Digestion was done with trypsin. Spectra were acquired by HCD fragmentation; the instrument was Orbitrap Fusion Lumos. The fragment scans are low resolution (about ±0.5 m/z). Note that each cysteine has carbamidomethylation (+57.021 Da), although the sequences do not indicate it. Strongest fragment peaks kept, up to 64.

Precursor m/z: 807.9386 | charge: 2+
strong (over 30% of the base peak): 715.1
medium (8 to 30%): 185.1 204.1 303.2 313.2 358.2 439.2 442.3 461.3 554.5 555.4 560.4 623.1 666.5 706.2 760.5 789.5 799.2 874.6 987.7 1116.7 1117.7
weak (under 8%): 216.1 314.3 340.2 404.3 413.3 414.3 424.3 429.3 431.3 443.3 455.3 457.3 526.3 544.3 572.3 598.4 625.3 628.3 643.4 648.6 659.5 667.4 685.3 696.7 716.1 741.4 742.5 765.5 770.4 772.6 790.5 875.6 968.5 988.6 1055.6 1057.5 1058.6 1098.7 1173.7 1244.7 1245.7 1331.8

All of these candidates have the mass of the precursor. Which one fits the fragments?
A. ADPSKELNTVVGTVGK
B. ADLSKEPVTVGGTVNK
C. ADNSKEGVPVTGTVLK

The answer is ADPSKELNTVVGTVGK, option A.

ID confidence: firm, 99%
What each peak is:
204.1 y2 +GK
303.2 y3 +V
404.3 y4 +T
461.3 y5 +G
560.4 y6 +V
659.5 y7 +V
760.5 y8 +T
874.6 y9 +N
987.7 y10 +L
1116.7 y11 +E
1244.7 y12 +K
623.1 y12++
1331.8 y13 +S
666.5 y13++
715.1 y14++ +P
772.6 y15++ +D
628.3 b6
741.4 b7 +L
1055.6 b10 +NTV
1098.7 y11-H2O
799.2 parent-H2O++
875.6 y9 isotope
988.6 y10 isotope
1117.7 y11 isotope
1245.7 y12 isotope